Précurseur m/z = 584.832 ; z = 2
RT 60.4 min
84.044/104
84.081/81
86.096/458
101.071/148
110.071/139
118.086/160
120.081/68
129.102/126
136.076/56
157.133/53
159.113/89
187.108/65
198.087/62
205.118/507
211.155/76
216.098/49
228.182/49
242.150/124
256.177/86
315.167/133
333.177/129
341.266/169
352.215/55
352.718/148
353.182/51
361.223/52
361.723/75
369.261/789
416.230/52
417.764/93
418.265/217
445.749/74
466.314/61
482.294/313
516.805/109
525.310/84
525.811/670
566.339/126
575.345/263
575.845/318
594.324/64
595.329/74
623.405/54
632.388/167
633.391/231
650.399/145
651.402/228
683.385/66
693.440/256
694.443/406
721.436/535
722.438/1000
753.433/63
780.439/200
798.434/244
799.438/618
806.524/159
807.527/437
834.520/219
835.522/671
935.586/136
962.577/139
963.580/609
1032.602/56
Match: KM[Oxidation]IPPGIHFL
Certainty: 90%
Elemental formula: C56H89N13O12S | Share of listed intensity explained: 9% | Backbone bonds with an ion: 4 of 9 | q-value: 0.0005 | Source protein: Protein AAR2 homolog (AAR2, Q9Y312) | Protein's organism: Homo sapiens | Neutral mass: 1167.649 Da
Interpreted peaks:
84.044/104 unassigned
84.081/81 imm(K-NH3)
86.096/458 imm(L/I)
101.071/148 unassigned
110.071/139 imm(H)
118.086/160 unassigned
120.081/68 imm(F)
129.102/126 unassigned
136.076/56 unassigned
157.133/53 unassigned
159.113/89 unassigned
187.108/65 unassigned
198.087/62 unassigned
205.118/507 unassigned
211.155/76 unassigned
216.098/49 unassigned
228.182/49 unassigned
242.150/124 unassigned
256.177/86 unassigned
315.167/133 unassigned
333.177/129 unassigned
341.266/169 unassigned
352.215/55 unassigned
352.718/148 unassigned
353.182/51 unassigned
361.223/52 a3
361.723/75 unassigned
369.261/789 unassigned
416.230/52 y3
417.764/93 unassigned
418.265/217 unassigned
445.749/74 b8++
466.314/61 unassigned
482.294/313 unassigned
516.805/109 unassigned
525.310/84 unassigned
525.811/670 unassigned
566.339/126 unassigned
575.345/263 unassigned
575.845/318 unassigned
594.324/64 unassigned
595.329/74 unassigned
623.405/54 unassigned
632.388/167 unassigned
633.391/231 unassigned
650.399/145 unassigned
651.402/228 unassigned
683.385/66 y6
693.440/256 unassigned
694.443/406 unassigned
721.436/535 unassigned
722.438/1000 unassigned
753.433/63 b7
780.439/200 y7
798.434/244 unassigned
799.438/618 unassigned
806.524/159 unassigned
807.527/437 unassigned
834.520/219 unassigned
835.522/671 unassigned
935.586/136 unassigned
962.577/139 unassigned
963.580/609 unassigned
1032.602/56 unassigned
Likely interfering peptide: RVLPPSALQSV/2 at m/z 583.85, with y1 118.086, y2 205.118, b2 256.177, y3 333.177, b3 369.261, b4 466.314, b6 650.399, b7 721.436, y8 798.434, b8 834.520, b9 962.577

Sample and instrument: This one is from Homo sapiens. Recorded for this sample: run type: fraction series; strain: SK-N-MC expressing HLA-A*02:01; material: cells; health: Ewing sarcoma; treatment: interferon gamma; dose: 100 IU/mL; time: 24 h; extract: HLA class I peptides (bb7.2 immunoprecipitation); fraction: 9. The peptides were analyzed without enzymatic digestion. Fragmentation: HCD; instrument: Orbitrap Fusion.